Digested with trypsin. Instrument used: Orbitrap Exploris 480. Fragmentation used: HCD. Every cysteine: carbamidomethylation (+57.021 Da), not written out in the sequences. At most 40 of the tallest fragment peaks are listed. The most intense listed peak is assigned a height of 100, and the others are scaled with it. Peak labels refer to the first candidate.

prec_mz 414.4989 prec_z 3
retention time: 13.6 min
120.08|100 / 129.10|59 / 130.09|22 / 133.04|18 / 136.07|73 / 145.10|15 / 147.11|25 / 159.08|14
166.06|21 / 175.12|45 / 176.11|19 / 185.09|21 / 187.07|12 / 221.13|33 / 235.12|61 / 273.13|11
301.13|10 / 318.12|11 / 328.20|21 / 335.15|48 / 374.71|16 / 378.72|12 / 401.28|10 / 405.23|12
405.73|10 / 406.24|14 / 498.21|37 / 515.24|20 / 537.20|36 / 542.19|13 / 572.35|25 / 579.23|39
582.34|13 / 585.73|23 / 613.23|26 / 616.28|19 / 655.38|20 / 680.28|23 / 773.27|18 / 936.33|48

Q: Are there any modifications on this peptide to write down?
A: No modifications to list.

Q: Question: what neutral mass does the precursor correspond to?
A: Take the m/z, subtract 1.00728, multiply what remains by 3, and you get 1240.475 Da.

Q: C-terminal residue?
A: Arginine (R).

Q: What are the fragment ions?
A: y(1) +R = 175.12, y(2) +C = 335.15, y(3) +Y = 498.21, y(4) +D = 613.23, y(5) +C = 773.27, y(6) +Y = 936.33, y(7)²⁺ +H = 537.20, y(8)²⁺ +P = 585.73, y(2)-NH3 = 318.12, immonium C(cam) = 133.04, immonium Y = 136.07

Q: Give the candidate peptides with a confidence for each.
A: APHYCDYCR
Conf.: very strong

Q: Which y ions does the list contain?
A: y1, y2, y3, y4, y5, y6, y7 and y8.